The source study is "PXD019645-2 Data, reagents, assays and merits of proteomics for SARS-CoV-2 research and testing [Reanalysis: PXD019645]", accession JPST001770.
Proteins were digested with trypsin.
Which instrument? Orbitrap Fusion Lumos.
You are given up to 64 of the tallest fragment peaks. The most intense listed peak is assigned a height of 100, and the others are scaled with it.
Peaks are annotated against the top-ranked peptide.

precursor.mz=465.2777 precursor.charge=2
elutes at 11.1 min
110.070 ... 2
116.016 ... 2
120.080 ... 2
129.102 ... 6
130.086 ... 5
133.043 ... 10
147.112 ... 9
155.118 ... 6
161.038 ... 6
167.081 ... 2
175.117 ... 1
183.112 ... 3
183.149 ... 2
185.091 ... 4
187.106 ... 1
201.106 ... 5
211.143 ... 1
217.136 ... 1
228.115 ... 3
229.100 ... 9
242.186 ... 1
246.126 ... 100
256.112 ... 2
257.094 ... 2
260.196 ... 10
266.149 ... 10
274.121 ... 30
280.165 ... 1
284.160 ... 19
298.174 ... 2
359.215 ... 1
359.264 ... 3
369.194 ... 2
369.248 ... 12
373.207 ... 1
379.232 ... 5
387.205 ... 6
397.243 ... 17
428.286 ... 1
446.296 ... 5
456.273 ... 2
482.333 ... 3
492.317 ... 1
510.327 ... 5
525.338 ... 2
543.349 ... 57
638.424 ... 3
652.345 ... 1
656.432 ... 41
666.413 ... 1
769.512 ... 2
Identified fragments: 129.102 y1-18, 130.086 y1-17, 133.043 a1, 147.112 y1, 167.081 int(PS-18), 183.149 int(IP-28), 185.091 int(PS), 187.106 int(SV), 211.143 int(IP), 242.186 y2-18, 246.126 a2, 256.112 b2-18, 260.196 y2, 266.149 int(PSV-18), 274.121 b2, 280.165 int(IPS-18), 284.160 int(PSV), 298.174 int(IPS), 359.264 y3, 369.194 b3-18, 387.205 b3, 397.243 int(IPSV), 428.286 y4-18, 446.296 y4, 456.273 parent-18(2+), 525.338 y5-18, 543.349 y5, 638.424 y6-18, 652.345 b6-18, 656.432 y6, 769.512 y7
Possible identities:
1. C(+57.02)IIPSVIK 0.99
Mods: carbamidomethylation on C1
Chemical formula: C42H76N10O11S
Error: -0.8 ppm
Intensity explained: 84%
Cleavages seen: 7 of 7
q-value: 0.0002
Observed mass: 928.541 Da